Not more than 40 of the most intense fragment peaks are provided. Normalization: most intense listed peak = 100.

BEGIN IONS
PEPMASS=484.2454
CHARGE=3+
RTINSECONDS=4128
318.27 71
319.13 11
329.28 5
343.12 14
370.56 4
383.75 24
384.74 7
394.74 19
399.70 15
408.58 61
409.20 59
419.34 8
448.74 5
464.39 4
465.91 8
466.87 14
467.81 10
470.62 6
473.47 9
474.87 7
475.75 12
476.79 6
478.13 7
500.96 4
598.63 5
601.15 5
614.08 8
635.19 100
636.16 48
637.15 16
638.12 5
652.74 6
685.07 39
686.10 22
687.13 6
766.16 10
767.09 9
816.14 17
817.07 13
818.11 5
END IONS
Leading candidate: THFDLAMPMFLK (likely)
Precursor neutral mass: 1449.714 Da
Peak identities:
318.27,y5^2+
343.12,b6^2+
383.75,y6^2+
399.70,b7-18^2+
408.58,b7^2+
475.75,y8^2+
500.96,b4
614.08,b5
635.19,y5
636.16,y5 isotope
652.74,b11^2+
685.07,b6
686.10,b6 isotope
766.16,y6
816.14,b7

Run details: Digestion of the proteins employed trypsin. Fragmentation | CID. Fragment masses are of low resolution, good to about 0.5 m/z.